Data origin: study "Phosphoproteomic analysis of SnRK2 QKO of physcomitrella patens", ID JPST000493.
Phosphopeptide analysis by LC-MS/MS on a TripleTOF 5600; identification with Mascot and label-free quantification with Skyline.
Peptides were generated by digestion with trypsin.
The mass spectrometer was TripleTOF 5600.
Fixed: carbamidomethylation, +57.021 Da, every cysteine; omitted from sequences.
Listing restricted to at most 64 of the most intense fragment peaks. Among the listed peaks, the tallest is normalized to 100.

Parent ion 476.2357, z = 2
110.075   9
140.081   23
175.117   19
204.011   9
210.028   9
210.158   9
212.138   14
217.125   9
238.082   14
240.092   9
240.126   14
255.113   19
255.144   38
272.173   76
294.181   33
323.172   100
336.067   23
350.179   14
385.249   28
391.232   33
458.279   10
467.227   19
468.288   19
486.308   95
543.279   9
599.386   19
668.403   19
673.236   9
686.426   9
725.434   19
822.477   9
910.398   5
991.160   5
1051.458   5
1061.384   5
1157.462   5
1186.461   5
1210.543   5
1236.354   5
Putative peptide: QGS[Phospho]ITLPR, 50%; alternatively QGS[Phospho]LTLPR, 50%
Mass alone cannot separate the I and L versions.
Peak identities for the leading candidate:
m/z 175.117: y1
m/z 272.173: y2
m/z 385.249: y3
m/z 486.308: y4
m/z 599.386: y5
m/z 255.144: y2-NH3
m/z 468.288: y4-H2O
m/z 668.403: y6-H3PO4
m/z 725.434: y7-H3PO4
m/z 255.113: b3-H3PO4
m/z 467.227: prec-H2O(2+)